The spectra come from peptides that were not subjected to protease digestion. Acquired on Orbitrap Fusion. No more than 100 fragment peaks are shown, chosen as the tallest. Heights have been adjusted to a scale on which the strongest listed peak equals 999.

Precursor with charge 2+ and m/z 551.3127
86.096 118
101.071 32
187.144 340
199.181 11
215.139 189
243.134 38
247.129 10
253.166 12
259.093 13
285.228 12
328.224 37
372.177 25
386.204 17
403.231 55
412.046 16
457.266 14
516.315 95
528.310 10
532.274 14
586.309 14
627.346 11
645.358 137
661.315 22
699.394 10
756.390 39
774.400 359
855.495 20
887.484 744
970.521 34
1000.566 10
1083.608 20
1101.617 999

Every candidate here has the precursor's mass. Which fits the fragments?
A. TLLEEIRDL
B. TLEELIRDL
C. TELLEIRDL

Answer: A, TLLEEIRDL. How many b and y ions does each candidate match? 14 for A, 10 for B and 10 for C.

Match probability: 99%
Annotation: imm L/I (86.096), a_2+ (187.144), b_2+ (215.139), internal LE (243.134), y_2+ (247.129), internal EE (259.093), b_3+ (328.224), internal LEE (372.177), y_3-NH3+ (386.204), y_3+ (403.231), b_4+ (457.266), y_4+ (516.315), b_5+ (586.309), y_5-H2O+ (627.346), y_5+ (645.358), b_6+ (699.394), y_6-H2O+ (756.390), y_6+ (774.400), b_7+ (855.495), y_7+ (887.484), b_8+ (970.521), y_8+ (1000.566), p+ (1101.617)